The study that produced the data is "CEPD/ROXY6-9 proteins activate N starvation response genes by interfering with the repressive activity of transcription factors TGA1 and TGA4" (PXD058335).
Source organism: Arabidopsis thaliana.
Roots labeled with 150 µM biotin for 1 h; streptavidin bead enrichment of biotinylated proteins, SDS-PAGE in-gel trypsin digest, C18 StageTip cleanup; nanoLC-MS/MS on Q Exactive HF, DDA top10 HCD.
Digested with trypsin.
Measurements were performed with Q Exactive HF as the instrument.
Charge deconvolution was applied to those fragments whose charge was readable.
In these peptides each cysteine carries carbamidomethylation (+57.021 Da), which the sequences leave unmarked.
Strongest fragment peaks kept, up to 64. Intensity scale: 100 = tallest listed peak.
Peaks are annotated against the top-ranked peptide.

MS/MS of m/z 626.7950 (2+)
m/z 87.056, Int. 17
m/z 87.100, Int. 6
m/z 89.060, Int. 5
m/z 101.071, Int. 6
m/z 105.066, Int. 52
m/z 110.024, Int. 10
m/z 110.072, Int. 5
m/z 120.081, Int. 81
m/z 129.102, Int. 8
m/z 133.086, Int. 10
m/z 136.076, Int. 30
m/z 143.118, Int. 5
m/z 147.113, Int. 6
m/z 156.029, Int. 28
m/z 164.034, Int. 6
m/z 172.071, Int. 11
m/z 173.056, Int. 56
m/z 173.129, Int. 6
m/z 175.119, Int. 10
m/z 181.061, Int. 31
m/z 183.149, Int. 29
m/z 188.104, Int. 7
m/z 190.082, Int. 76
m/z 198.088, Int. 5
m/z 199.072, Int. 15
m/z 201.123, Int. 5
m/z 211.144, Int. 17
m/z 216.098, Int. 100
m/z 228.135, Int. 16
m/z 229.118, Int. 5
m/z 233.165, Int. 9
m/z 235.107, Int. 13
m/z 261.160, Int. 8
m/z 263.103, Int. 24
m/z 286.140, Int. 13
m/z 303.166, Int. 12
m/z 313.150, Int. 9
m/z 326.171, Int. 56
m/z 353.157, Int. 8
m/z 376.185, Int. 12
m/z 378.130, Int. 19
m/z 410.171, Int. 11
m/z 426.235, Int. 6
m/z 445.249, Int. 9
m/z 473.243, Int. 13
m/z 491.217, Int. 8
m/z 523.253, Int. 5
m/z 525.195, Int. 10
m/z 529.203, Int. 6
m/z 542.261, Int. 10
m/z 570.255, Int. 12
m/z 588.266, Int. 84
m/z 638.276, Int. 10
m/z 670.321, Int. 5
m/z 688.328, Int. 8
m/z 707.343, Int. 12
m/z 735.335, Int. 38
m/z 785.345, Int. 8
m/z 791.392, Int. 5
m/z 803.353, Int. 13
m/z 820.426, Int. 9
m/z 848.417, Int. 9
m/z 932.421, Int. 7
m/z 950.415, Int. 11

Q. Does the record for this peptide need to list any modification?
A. No, none to report.

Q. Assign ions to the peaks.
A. b2 at 216.098; internal-PIDFD at 588.266; Imm-F at 120.081; y2 at 190.082; y2-NH3 at 173.056; internal-PID at 326.171; internal-PIDFDF at 735.335; internal-DFD at 378.130; Imm-N at 87.056; b2-NH3 at 199.072; b7 at 803.353; y3-NH3 at 286.140; internal-IDF at 376.185; y3 at 303.166; b8 at 950.415; y2-H2O at 172.071; internal-FDF at 410.171; internal-DFDF at 525.195; b3 at 313.150; b6 at 688.328; b7-H2O at 785.345; a2 at 188.104; b8-H2O at 932.421; b4 at 426.235; Imm-Q at 101.071; b2-H2O at 198.088; b5-H2O at 523.253; b6-H2O at 670.321

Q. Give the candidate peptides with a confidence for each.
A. SQPIDFDFLNG (prob. 99%)

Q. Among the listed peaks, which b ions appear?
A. b2, b3, b4, b6, b7 and b8.

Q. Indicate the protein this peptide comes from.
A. Transducin/WD40 repeat-like superfamily protein (TWD40-2, F4KIH8), residues 1367 to 1377; it is shared, with other genes numbering 6.

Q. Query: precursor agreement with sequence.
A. Theoretical m/z 626.7959; mass error -1.4 ppm.

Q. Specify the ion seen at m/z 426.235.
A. m/z 426.235 is identified as b4, representing the first 4 residues (SQPI), charge 1+.